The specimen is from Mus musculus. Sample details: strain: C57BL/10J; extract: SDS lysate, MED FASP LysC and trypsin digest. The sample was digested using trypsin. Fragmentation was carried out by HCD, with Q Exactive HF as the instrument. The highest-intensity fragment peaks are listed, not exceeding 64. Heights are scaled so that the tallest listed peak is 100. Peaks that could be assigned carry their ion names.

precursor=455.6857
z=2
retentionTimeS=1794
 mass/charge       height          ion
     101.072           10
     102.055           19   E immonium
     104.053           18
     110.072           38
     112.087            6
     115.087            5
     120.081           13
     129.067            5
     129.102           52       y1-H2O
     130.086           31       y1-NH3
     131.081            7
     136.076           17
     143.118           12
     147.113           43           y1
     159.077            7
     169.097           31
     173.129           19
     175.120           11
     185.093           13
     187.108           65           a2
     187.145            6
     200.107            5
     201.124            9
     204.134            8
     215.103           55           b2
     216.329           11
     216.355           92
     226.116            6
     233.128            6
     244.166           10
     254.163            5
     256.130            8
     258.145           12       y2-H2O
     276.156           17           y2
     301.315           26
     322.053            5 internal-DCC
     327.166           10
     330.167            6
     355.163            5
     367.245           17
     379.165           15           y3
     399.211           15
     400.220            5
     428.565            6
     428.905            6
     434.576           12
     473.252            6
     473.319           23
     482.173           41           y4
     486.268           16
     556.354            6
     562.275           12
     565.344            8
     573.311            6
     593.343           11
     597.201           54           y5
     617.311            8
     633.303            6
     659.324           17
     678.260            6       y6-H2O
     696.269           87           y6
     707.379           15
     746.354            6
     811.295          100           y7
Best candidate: VDVDCCEK, probability 99%
PTMs: none
Molecular formula: C35H59N9O15S2
Calculated monoisotopic mass: 909.3572 Da
Error: -0.4 ppm
Bond coverage: 7 of 7
Measured neutral mass: 909.357 Da
Residues whose order the peaks leave open: none